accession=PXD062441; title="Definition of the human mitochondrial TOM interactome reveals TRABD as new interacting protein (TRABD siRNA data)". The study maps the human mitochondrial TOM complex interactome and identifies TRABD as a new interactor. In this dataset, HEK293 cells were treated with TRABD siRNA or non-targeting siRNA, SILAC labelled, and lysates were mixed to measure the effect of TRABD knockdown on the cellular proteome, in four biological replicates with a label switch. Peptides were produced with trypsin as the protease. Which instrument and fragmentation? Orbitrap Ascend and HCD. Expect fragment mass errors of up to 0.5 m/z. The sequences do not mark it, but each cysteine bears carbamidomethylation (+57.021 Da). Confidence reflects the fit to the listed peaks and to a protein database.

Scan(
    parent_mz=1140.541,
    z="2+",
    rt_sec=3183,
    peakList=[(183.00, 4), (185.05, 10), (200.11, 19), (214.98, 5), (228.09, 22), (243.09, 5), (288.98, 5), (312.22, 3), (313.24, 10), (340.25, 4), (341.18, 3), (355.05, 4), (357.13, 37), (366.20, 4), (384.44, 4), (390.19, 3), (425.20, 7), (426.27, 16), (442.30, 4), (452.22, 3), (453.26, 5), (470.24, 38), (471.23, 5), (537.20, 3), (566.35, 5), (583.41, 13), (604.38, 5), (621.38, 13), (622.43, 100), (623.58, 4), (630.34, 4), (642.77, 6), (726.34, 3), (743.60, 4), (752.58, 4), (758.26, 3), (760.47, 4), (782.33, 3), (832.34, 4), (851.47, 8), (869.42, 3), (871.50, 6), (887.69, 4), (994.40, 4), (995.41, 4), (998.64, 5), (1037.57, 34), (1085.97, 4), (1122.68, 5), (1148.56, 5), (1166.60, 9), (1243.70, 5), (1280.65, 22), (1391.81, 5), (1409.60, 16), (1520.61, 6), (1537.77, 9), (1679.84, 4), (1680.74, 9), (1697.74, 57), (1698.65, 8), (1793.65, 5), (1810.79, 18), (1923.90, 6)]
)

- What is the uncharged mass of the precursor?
  2279.067 Da, from (m/z − 1.00728) × 2.

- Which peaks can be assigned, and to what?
  185.05 (y1); 200.11 (a2); 228.09 (b2); 313.24 (y2); 340.25 (b3-NH3); 357.13 (b3); 426.27 (y3); 442.30 (a4); 452.22 (b4-H2O); 453.26 (b4-NH3); 470.24 (b4); 471.23 (b4 iso1); 566.35 (b5-NH3); 583.41 (b5); 604.38 (y5-H2O); 622.43 (y5); 623.58 (y5 iso1); 726.34 (b6-NH3); 760.47 (y13-H2O²⁺); 851.47 (y7); 871.50 (b7); 1037.57 (y9); 1148.56 (y10-H2O); 1166.60 (y10); 1243.70 (b10); 1280.65 (y11); 1409.60 (y12); 1520.61 (y13-NH3); 1537.77 (y13); 1679.84 (y14-H2O); 1680.74 (y14-NH3); 1697.74 (y14); 1698.65 (y14 iso1); 1810.79 (y15); 1923.90 (y16)

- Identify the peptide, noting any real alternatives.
  NIELICQENEGENDPVLQR[Label:13C(6)15N(4)] (confident, 99%)

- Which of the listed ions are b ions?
  b2, b3, b4, b5, b7 and b10.